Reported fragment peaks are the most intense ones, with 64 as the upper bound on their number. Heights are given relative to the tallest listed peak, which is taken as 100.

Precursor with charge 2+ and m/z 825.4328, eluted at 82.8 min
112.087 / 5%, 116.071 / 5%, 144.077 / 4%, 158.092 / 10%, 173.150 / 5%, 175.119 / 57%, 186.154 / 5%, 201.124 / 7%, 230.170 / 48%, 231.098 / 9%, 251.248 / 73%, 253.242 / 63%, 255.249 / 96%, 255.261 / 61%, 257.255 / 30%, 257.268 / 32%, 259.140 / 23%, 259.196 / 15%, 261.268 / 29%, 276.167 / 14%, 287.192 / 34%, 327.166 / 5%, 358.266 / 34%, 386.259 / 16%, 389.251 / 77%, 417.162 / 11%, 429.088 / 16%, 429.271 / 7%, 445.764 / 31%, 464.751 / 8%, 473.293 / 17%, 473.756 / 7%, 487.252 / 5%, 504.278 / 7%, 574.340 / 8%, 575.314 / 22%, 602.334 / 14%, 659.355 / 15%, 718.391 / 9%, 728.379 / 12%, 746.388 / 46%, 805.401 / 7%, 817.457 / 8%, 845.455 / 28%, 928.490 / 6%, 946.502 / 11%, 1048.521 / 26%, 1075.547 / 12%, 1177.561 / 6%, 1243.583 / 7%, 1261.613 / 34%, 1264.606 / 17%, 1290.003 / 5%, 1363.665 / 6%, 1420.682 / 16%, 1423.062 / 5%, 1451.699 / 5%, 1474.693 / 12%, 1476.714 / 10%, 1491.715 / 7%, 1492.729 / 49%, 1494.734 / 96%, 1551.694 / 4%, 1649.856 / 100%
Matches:
1. [+229.1629]-GVSEGSVTEADITR (confidence 99%)
Modifications: a TMT 6/10/11-plex tag on the N-terminus
Elemental formula: C65[13C]4H117N18[15N]O27
Theoretical neutral mass: 1648.8471 Da
Precursor mass error: +2.4 ppm
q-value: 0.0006
Precursor neutral mass: 1648.851 Da
Marked peaks: 175.119 (y1), 276.167 (y2), 389.251 (y3), 504.278 (y4), 575.314 (y5), 805.401 (y7), 1048.521 (y10), 1177.561 (y11), 1264.606 (y12), 1363.665 (y13), 287.192 (b1), 386.259 (b2), 473.293 (b3), 602.334 (b4), 659.355 (b5), 746.388 (b6), 845.455 (b7), 946.502 (b8), 1075.547 (b9), 1261.613 (b11), 158.092 (y1-NH3), 259.140 (y2-NH3), 487.252 (y4-NH3), 728.379 (b6-H2O), 928.490 (b8-H2O), 259.196 (a1), 358.266 (a2), 574.340 (a4), 718.391 (a6), 817.457 (a7), 1649.856 (prec), 417.162 (TEAD internal), 112.087 (immonium R-NH3), 230.170 (intact tag)

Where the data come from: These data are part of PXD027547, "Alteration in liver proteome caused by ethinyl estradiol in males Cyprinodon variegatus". Sample species: Cyprinodon variegatus. Recorded for this sample: run type: fraction series; material: liver; sex: male; TMT mix: 5 ethinyl estradiol 100 ng/L pools and 5 solvent control (DMSO) pools; time: 7 days exposure. The peptides come from proteins digested with trypsin. Instrument = LTQ Orbitrap Elite.